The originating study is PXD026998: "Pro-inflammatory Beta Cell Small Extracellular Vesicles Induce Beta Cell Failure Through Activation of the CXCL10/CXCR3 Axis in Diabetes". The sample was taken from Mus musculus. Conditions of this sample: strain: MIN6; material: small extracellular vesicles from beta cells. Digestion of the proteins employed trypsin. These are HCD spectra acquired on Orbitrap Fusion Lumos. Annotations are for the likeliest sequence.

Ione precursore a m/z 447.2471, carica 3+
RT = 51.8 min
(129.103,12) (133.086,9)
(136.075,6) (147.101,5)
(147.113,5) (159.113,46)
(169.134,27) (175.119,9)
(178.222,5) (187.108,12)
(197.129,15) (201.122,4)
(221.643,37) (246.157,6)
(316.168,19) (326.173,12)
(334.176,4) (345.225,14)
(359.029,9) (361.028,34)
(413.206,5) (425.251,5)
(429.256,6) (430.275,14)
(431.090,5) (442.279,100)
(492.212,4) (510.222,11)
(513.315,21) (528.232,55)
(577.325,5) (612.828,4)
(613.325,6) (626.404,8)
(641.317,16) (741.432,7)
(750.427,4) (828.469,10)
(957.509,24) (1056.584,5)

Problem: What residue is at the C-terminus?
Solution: R = arginine.

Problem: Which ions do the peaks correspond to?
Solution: 159.113: a2, 169.134: internal-VP-CO, 175.119: y1, 187.108: b2, 197.129: internal-VP, 221.643: y4^2, 246.157: y2, 326.173: internal-PVE, 345.225: y3, 413.206: internal-PVES, 425.251: y4-NH3, 442.279: y4, 513.315: y5, 528.232: internal-PVESD, 577.325: y11^2, 626.404: y6, 641.317: internal-PVESDI, 741.432: y7, 828.469: y8, 957.509: y9, 1056.584: y10

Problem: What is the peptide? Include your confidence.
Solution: SVPVESDIAPVAR
Chance of being right: 0.99

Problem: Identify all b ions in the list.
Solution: b2.

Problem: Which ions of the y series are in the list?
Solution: y1, y2, y3, y4, y5, y6, y7, y8, y9, y10 and y11.